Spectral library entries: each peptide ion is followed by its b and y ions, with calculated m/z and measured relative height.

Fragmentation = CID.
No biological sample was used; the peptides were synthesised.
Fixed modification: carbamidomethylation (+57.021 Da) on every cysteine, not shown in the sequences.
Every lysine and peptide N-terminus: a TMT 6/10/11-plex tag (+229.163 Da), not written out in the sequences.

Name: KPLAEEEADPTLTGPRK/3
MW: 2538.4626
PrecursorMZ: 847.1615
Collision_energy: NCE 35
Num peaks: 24
376.276 2 y1
394.253 1 y5^2
549.845 100 y8^2
587.428 9 b1
628.369 2 b7^2
629.430 1 y3
642.877 3 y10^2
686.451 2 y4
707.399 2 y11^2
721.401 11 b9^2
771.920 2 y12^2
787.499 1 y5
797.565 2 b3
820.451 2 b11^2
836.441 1 y13^2
868.602 1 b4
871.960 1 y14^2
977.028 16 y16^2
1082.604 2 b16^2
1098.683 7 y8
1126.687 1 b6
1255.730 1 b7
1284.747 1 y10
1441.794 30 b9

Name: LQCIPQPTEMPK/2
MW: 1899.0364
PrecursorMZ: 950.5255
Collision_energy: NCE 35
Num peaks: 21
343.254 6 b1
376.276 8 y1
471.313 12 b2
473.328 39 y2
604.369 18 y3
631.344 45 b3
715.373 3 y10^2
733.412 4 y4
744.428 68 b4
834.459 2 y5
841.480 3 b5
931.512 36 y6
969.539 21 b6
1059.571 2 y7
1156.623 100 y8
1167.639 3 b8
1269.707 8 y9
1296.682 17 b9
1427.722 21 b10
1429.738 6 y10
1557.797 2 y11

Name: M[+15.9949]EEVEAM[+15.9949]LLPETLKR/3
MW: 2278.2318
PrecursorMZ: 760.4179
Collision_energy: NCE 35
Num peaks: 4
486.806 50 y6^2
708.926 25 y10^2
734.359 25 b4
972.604 100 y6

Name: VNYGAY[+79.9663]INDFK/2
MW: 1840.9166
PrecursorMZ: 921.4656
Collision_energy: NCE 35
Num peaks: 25
329.239 9 b1
376.276 31 y1
433.253 1 y5^2
443.282 20 b2
523.344 100 y2
590.286 2 y7^2
606.345 21 b3
618.797 2 y8^2
638.371 11 y3
663.366 12 b4
700.328 3 y9^2
734.403 16 b5
752.414 12 y4
757.350 3 y10^2
865.498 17 y5
977.433 8 b6
1090.517 9 b7
1108.528 9 y6
1179.565 10 y7
1204.560 6 b8
1236.586 26 y8
1319.587 59 b9
1399.650 9 y9
1466.656 9 b10
1513.693 10 y10

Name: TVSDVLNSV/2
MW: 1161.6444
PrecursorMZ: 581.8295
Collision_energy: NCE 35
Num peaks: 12
205.118 24 y2
319.161 32 y3
430.286 12 b2
432.245 32 y4
517.318 12 b3
531.314 60 y5
632.345 12 b4
731.414 100 b5
733.373 8 y7
844.498 96 b6
958.541 92 b7
1045.573 4 b8

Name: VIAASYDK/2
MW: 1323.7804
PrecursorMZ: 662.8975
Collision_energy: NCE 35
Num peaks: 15
329.239 49 b1
376.276 100 y1
442.323 36 b2
491.303 17 y2
498.782 1 y7^2
513.360 37 b3
584.397 46 b4
654.366 37 y3
671.429 14 b5
741.398 47 y4
812.435 41 y5
834.492 7 b6
883.472 63 y6
949.519 87 b7
996.556 73 y7

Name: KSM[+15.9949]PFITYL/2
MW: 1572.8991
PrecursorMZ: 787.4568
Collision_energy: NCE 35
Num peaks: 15
295.165 3 y2
396.213 2 y3
459.778 2 b4^2
533.312 35 b5^2
587.428 9 b1
589.854 56 b6^2
640.378 100 b7^2
656.365 4 y5
674.460 10 b2
721.910 37 b8^2
753.418 8 y6
821.496 14 b3
1065.617 4 b5
1178.701 9 b6
1279.748 3 b7

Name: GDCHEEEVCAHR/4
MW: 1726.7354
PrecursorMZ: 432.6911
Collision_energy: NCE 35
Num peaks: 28
156.593 2 y2^2
175.119 8 y1
192.111 1 y3^2
272.126 11 y4^2
312.178 18 y2
321.661 12 y5^2
343.819 1 y8^3
350.158 9 b4^2
383.215 41 y3
386.182 5 y6^2
389.505 6 y9^3
402.219 74 b2
414.679 28 b5^2
442.849 50 y10^3
450.703 5 y7^2
479.200 18 b6^2
515.225 11 y8^2
518.549 4 b11^3
543.246 100 y4
562.249 7 b3
583.754 7 y9^2
593.256 37 b8^2
642.314 3 y5
663.769 2 y10^2
673.271 4 b9^2
699.308 2 b4
708.790 1 b10^2
771.357 1 y6

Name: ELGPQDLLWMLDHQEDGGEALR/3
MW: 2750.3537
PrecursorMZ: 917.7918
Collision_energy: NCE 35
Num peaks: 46
273.156 1 y5^2
359.240 15 y3
423.701 1 y8^2
472.297 8 b2
487.731 2 y9^2
488.283 4 y4
529.318 30 b3
545.304 3 y5
556.260 37 y10^2
602.326 88 y6
613.773 11 y11^2
626.371 3 b4
670.315 18 y12^2
717.353 24 y7
735.836 10 y13^2
754.430 21 b5
828.875 26 y14^2
846.395 37 y8
869.457 76 b6
885.417 81 y15^2
889.461 22 b13^2
941.959 24 y16^2
953.490 16 b14^2
974.454 24 y9
982.541 29 b7
999.473 5 y17^2
1018.011 18 b15^2
1075.525 100 b16^2
1095.625 75 b8
1104.036 9 b17^2
1111.513 40 y10
1112.029 20 y19^2
1132.546 9 b18^2
1140.539 12 y20^2
1197.068 37 b19^2
1226.540 45 y11
1232.586 15 b20^2
1281.704 22 b9
1289.128 15 b21^2
1339.624 27 y12
1412.745 13 b10
1470.664 23 y13
1525.829 9 b11
1640.856 21 b12
1656.744 9 y14
1777.914 2 b13

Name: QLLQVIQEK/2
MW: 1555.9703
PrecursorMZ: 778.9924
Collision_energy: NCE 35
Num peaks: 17
358.229 51 b1
376.276 46 y1
471.313 60 b2
487.298 5 y6^2
505.318 36 y2
584.397 70 b3
633.377 63 y3
712.456 100 b4
746.461 84 y4
811.524 73 b5
845.529 53 y5
924.608 49 b6
973.588 64 y6
1052.667 27 b7
1086.672 61 y7
1181.709 39 b8
1199.756 60 y8

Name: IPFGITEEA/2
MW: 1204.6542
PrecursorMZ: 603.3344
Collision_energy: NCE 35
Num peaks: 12
219.098 8 y2
343.254 92 b1
348.140 4 y3
449.188 43 y4
562.272 2 y5
587.375 15 b3
619.293 6 y6
644.397 2 b4
757.481 100 b5
858.529 25 b6
863.415 92 y8
987.571 34 b7

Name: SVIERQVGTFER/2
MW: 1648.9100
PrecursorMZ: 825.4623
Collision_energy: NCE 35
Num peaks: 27
317.202 11 b1
416.271 26 b2
451.230 7 y3
496.767 11 y8^2
521.316 4 b7^2
529.355 22 b3
549.827 2 b8^2
552.278 4 y4
561.289 2 y9^2
600.351 11 b9^2
609.299 11 y5
617.831 2 y10^2
658.397 67 b4
667.365 4 y11^2
673.885 15 b10^2
708.367 13 y6
738.406 100 b11^2
814.498 9 b5
836.426 22 y7
942.557 7 b6
992.527 37 y8
1041.625 11 b7
1098.647 7 b8
1121.570 2 y9
1199.695 4 b9
1346.763 7 b10
1475.806 74 b11

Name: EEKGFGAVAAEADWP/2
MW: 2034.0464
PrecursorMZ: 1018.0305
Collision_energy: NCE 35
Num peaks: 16
589.335 2 b7^2
638.869 3 b8^2
674.387 6 b9^2
709.906 5 b10^2
774.406 12 y13^2
809.946 6 b12^2
845.513 2 b3
858.399 3 y8
867.459 100 b13^2
902.535 2 b4
929.436 3 y9
960.499 50 b14^2
986.458 3 y10
1177.662 2 b7
1276.730 2 b8
1347.767 1 b9